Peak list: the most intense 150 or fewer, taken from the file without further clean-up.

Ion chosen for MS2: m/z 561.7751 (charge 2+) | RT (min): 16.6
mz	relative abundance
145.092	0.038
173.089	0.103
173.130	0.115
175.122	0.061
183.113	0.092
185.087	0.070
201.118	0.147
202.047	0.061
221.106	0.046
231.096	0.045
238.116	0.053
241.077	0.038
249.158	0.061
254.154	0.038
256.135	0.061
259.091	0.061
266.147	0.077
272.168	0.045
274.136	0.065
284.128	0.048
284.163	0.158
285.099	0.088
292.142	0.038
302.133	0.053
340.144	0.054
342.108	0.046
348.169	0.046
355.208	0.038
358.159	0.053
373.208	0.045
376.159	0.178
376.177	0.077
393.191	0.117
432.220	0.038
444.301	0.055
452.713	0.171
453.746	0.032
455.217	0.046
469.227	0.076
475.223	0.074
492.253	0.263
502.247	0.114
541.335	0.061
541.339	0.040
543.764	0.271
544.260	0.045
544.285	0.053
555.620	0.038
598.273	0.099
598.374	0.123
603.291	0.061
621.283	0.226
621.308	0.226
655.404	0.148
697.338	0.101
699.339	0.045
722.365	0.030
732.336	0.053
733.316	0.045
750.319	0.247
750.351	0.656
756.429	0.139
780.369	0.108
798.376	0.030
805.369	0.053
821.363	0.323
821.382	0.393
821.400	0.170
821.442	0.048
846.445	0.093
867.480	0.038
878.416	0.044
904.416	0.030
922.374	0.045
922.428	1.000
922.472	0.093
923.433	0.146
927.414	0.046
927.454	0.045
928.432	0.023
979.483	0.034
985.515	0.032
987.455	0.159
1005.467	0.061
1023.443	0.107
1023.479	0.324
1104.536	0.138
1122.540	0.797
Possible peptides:
- VTTAEEVW[Dioxidation]R, strong
Precursor error: +0.3 ppm; Share of listed intensity explained: 52%; Cleavages seen: 8 of 8; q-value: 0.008; Residues the ladder does not order: none
Peak assignments: 173.13 -> a(2); 175.12 -> y(1); 183.11 -> b(2)-H2O; 259.09 -> EE internal; 284.16 -> b(3)-H2O; 358.16 -> EEV internal; 373.21 -> b(4); 376.16 -> y(2)-NH3; 393.19 -> y(2); 452.71 -> y(7)-H2O++; 475.22 -> y(3)-NH3; 492.25 -> y(3); 502.25 -> b(5); 603.29 -> y(4)-H2O; 621.31 -> y(4); 732.34 -> y(5)-H2O; 733.32 -> y(5)-NH3; 750.35 -> y(5); 821.38 -> y(6); 904.42 -> y(7)-H2O; 922.43 -> y(7); 923.43 -> y(7) isotope; 1005.47 -> y(8)-H2O; 1023.48 -> y(8); 1122.54 -> prec

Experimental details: Sample details: organism: Mycobacterium bovis BCG; medium: Sauton medium; extract: SDS-PAGE gel band, in-gel trypsin digest. Digestion of the proteins employed trypsin. The experiment used TripleTOF 5600 as its mass spectrometer.